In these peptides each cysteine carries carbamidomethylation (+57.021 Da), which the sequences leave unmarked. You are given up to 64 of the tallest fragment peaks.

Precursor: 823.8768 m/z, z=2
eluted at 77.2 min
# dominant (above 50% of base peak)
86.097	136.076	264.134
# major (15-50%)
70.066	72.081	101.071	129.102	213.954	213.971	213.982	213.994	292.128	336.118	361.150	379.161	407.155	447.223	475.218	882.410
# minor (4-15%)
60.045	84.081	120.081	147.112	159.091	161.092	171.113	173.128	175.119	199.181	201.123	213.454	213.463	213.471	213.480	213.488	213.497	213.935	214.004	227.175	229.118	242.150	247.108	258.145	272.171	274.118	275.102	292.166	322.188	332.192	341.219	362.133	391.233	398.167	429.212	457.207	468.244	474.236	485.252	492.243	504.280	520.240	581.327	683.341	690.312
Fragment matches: imm(S) at 60.045; imm(P) at 70.066; imm(L/I) at 86.097; a1 at 101.071; imm(F) at 120.081; imm(Y) at 136.076; SL-CO internal at 173.128; y1 at 175.119; SL internal at 201.123; a2 at 264.134; b2-H2O at 274.118; b2-NH3 at 275.102; b2 at 292.128; y2 at 322.188; b3-H2O at 361.150; b3-NH3 at 362.133; b3 at 379.161; DAPN internal at 398.167; b4-H2O at 474.236; b4-NH3 at 475.218; y3 at 485.252; b4 at 492.243; y7 at 882.410
Candidate peptides:
* QYSLSDAPNGEYFR: 99%
Calculated monoisotopic mass: 1645.7372 Da
Share of listed intensity explained: 47%
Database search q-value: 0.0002
Neutral mass: 1645.739 Da
Order taken from the database: Q1-Y2, S5-A7, P8-E11

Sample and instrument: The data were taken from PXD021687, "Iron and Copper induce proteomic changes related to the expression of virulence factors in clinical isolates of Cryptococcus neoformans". Taxon: Cryptococcus neoformans VNI. Sample conditions: strain: clinical isolate 2807 (VNI); material: cytoplasmic protein extract of yeast cells; medium: minimal medium. For digestion, trypsin was used. MS instrument: Q Exactive HF.